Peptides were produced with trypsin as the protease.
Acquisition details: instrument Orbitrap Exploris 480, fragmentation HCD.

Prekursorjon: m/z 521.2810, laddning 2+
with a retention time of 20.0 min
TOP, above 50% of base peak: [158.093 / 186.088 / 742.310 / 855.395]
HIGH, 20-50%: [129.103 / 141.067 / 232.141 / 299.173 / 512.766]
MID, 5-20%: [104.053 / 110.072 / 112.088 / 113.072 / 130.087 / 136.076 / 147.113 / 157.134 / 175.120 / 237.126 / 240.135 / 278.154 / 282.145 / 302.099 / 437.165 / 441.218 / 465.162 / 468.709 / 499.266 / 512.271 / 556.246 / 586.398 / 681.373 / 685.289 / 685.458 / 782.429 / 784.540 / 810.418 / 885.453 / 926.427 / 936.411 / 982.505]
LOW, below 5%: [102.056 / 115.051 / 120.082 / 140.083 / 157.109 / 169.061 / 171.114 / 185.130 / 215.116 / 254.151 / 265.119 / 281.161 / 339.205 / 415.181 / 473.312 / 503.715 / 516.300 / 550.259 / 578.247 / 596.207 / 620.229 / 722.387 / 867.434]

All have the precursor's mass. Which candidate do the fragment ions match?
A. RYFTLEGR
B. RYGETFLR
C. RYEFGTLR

A
Ion types: b and y; matched: 7 for A, 4 for B and 4 for C.

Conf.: 99%
Fragment annotation:
Imm-E: 102.06
Imm-R-17: 112.09
Imm-F: 120.08
Imm-Y: 136.08
y1-18: 157.11
y1-17: 158.09
y1: 175.12
y2-17: 215.12
y2: 232.14
prec-18^2: 512.27
prec-17^2: 512.77
b5: 681.37
y6: 722.39
a6: 782.43
b6: 810.42
b7: 867.43
y7: 885.45